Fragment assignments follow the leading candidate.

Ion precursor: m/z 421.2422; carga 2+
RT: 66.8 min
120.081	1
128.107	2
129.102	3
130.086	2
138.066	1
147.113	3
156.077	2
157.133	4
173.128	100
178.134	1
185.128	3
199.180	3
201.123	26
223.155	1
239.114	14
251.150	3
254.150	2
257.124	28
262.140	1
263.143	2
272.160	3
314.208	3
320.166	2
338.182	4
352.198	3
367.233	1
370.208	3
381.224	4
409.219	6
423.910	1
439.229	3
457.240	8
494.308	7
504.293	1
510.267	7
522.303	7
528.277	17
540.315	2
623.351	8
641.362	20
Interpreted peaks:
173.128  a2
257.124  y2
201.123  b2
641.362  y6
528.277  y5
239.114  y2-H2O
457.240  y4
623.351  y6-H2O
510.267  y5-H2O
409.219  ASLH internal
157.133  LA-CO internal
338.182  SLH internal
272.160  LAS internal
185.128  LA internal
352.198  y3-H2O
370.208  y3
439.229  y4-H2O
314.208  b3
251.150  LH internal
254.150  LAS-H2O internal
367.233  b4-H2O
223.155  LH-CO internal
Rank 1: SLLASLHT, secure, 99%
Modifications: none; Monoisotopic mass: 840.4705 Da; Share of listed intensity explained: 85%; Backbone bonds with an ion: 5 of 7; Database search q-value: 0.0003

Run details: Cleaved with trypsin. Mass spectrometer Orbitrap Exploris 480, fragmentation HCD.